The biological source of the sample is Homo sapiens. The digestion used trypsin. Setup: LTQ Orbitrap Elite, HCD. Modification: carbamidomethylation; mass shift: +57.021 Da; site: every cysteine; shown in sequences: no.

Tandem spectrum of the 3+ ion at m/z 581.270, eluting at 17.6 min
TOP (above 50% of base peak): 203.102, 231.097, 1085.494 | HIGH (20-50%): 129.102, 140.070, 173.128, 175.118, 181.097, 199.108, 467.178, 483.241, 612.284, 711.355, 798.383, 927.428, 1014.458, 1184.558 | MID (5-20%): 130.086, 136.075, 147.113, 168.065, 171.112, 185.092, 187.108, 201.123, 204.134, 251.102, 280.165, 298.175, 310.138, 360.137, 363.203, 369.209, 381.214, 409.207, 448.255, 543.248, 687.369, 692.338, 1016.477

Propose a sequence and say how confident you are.
- TEEPTVASESVENGHR: 99%

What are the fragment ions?
171.112 [VA internal]; 173.128 [TV-CO internal]; 175.118 [y1]; 181.097 [PT-H2O internal]; 187.108 [SV internal]; 199.108 [PT internal]; 201.123 [TV internal]; 203.102 [a2]; 231.097 [b2]; 280.165 [PTV-H2O internal]; 298.175 [PTV internal]; 360.137 [b3]; 369.209 [PTVA internal]; 483.241 [y4]; 543.248 [y10++]; 612.284 [y5]; 711.355 [y6]; 798.383 [y7]; 927.428 [y8]; 1014.458 [y9]; 1085.494 [y10]; 1184.558 [y11]

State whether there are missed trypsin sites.
None present.

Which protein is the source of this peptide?
Nuclear receptor coactivator 6 (NCOA6, Q14686), residues 2020 to 2035.

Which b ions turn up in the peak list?
b2 and b3.